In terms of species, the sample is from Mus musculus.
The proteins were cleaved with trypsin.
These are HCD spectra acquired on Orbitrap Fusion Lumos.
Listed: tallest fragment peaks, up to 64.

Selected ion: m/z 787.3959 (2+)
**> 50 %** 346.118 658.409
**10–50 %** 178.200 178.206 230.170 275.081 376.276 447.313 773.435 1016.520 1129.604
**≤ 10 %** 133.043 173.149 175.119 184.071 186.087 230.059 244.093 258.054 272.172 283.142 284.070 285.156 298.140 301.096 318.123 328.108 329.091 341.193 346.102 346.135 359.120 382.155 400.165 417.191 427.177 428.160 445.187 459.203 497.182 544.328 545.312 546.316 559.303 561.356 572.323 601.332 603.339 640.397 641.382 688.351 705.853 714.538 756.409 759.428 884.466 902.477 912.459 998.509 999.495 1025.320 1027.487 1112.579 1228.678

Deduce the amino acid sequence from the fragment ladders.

A precursor at m/z 787.3959 with charge 2+ means a neutral mass of 1572.777 Da.

The y-ion series, read from the C-terminus, with a start of 19.018 (water plus a proton):
y1 376.276: +357.258 = K(+229.16)
y2 447.313: +71.037 = A
y3 561.356: +114.043 = N
y4 658.409: +97.053 = P
y5 773.435: +115.026 = D
y6 902.477: +129.042 = E
y7 1016.520: +114.043 = N
y8 1129.604: +113.084 = L/I
y9 1228.678: +99.074 = V
Step from the final y ion to the whole peptide (MH+): 345.11 = a gap of unknown composition

b ions read from the N-terminal end; the starting point is a proton (1.007):
b2 275.081: +274.074 = possibly C(+57.02) + N (order not shown)
b3 346.118: +71.037 = A
b4 445.187: +99.069 = V

Combined: (274.074 Da)AVLNEDPNAK[TMT6plex]. These steps give only the mass of each gap. L = Leu or Ile.

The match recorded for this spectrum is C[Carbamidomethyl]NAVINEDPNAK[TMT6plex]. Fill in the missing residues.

274.074 Da is C[Carbamidomethyl]N, whose residues add up to 274.074.
Whole peptide: calculated 1572.777 Da, measured 1572.777.

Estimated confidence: firm, 99%
Ions assigned:
658.409  y4
346.118  b3
275.081  b2
1016.520  y7
1129.604  y8
376.276  y1
773.435  y5
230.170  intact tag
447.313  y2
445.187  b4
329.091  b3-NH3
258.054  b2-NH3
417.191  a4
133.043  a1
902.477  y6
561.356  y3
318.123  a3
328.108  b3-H2O
641.382  y4-NH3
999.495  y7-NH3
285.156  int. NAV
1228.678  y9
884.466  y6-H2O
640.397  y4-H2O
1112.579  y8-NH3
756.409  y5-NH3
427.177  b4-H2O
244.093  int. NE
359.120  int. NED
998.509  y7-H2O
428.160  b4-NH3
544.328  y3-NH3
186.087  int. NA
283.142  int. PNA